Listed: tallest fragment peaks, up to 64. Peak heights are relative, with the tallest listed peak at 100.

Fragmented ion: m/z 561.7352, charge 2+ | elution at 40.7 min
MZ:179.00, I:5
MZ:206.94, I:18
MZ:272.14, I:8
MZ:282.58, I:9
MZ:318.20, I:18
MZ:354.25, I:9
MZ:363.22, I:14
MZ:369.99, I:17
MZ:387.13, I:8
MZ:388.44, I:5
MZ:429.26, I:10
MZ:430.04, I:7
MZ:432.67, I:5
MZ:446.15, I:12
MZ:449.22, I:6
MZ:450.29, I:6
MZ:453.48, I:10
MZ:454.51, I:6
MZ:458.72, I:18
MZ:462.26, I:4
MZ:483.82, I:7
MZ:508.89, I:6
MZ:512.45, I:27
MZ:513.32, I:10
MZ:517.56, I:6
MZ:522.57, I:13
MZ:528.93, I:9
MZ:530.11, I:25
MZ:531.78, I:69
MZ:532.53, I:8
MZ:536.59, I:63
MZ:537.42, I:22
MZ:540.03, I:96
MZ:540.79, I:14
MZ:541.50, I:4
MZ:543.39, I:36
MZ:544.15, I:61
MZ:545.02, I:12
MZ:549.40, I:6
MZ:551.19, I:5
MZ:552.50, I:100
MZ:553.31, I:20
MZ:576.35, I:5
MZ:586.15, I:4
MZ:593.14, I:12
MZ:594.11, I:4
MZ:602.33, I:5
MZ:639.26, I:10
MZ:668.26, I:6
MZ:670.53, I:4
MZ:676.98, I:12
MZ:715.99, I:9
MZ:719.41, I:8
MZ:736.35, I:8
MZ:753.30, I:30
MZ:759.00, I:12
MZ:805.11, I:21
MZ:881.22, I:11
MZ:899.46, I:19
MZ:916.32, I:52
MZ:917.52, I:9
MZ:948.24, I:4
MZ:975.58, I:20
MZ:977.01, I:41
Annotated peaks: 318.20 = y3, 446.15 = y4, 593.14 = y5, 753.30 = y6, 916.32 = y7, 458.72 = y7^2+, 206.94 = b1, 369.99 = b2, 530.11 = b3, 676.98 = b4, 805.11 = b5, 736.35 = y6-NH3, 179.00 = a1, 948.24 = a7, 552.50 = p-H2O^2+, 594.11 = y5 M+1, 917.52 = y7 M+1
Rank 1: (carb)-YYC(cam)FQGNK
Match confidence: fairly confident
Modified residues: carbamylation on the N-terminus and carbamidomethylation on C3 | Elemental formula: C50H67N13O15S | Monoisotopic mass: 1121.4600 Da | Share of listed intensity explained: 33% | Precursor neutral mass: 1121.456 Da | Stretches of unproven order: G6-K8

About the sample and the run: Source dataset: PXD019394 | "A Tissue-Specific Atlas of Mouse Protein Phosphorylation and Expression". Organism: Mus musculus. Experimental condition: run type: fraction series; material: testis; extract: phosphopeptides, SCX-IMAC enrichment; fraction: 3. Proteolysis: trypsin. Fragmentation: CID; instrument: LTQ Orbitrap. The fragment scans are low resolution (about ±0.5 m/z).